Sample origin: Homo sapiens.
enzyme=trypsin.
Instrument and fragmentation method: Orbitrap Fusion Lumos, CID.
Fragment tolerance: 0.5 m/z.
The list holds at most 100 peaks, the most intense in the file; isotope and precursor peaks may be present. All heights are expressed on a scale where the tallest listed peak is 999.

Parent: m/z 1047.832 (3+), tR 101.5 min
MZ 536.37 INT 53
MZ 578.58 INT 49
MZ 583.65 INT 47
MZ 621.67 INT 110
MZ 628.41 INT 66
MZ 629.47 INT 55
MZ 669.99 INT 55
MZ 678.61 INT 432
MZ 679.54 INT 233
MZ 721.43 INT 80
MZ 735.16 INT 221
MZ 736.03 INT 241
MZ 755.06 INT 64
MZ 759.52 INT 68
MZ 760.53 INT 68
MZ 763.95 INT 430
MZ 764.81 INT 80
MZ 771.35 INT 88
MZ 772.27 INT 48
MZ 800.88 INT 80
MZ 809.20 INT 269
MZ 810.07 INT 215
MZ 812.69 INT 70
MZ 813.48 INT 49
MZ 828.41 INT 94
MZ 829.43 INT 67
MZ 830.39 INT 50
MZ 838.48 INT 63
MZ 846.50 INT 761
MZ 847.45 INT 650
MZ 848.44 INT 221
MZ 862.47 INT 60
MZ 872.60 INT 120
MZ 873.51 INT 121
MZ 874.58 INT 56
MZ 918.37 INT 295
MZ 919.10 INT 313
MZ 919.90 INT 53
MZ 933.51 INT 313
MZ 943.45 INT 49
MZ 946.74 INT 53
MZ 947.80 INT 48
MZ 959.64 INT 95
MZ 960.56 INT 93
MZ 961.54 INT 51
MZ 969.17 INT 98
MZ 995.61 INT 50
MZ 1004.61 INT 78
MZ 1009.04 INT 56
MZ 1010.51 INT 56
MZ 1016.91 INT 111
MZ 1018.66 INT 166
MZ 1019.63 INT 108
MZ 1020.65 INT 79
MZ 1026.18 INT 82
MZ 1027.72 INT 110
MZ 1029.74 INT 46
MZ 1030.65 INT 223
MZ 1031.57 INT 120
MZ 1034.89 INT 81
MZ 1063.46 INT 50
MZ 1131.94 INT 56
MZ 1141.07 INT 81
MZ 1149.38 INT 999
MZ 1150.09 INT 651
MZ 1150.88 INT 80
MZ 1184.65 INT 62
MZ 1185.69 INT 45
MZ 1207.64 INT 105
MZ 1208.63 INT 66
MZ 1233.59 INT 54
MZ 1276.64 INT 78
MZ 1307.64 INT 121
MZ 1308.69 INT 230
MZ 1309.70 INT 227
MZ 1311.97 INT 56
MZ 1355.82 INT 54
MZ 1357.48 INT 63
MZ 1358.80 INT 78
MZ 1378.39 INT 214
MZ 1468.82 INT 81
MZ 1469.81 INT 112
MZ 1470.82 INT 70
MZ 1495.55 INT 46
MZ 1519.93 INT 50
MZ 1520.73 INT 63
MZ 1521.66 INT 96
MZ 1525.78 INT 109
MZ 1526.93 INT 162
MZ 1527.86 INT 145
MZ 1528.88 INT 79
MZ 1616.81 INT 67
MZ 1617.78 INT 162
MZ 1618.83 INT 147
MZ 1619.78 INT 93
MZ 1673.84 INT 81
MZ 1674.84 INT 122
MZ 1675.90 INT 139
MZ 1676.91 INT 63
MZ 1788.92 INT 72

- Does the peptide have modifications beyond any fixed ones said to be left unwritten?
  Yes, as follows: a TMT 6/10/11-plex tag on the N-terminus.

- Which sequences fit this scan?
  (tmt)-QAQAMLSSHGDLGPPDTGMGDPASSDLTR
Assignment confidence: almost certain

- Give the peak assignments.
  y8 846.50
y6 or b11^2 678.61
b16^2 918.37
y16^2 809.20
b12^2 735.16
y10 1018.66
y13 1307.64
b6 872.60
b13 1525.78
y10 M+1 1019.63
b7 959.64
y8-H2O or y17-H2O^2 828.41
b12 1468.82
y17 1673.84
b5 759.52
y16 1616.81
b4 628.41
y27^2 1357.48
b11 1355.82
y15 1519.93

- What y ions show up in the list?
  y8, y10, y13, y15, y16, y17 and y27.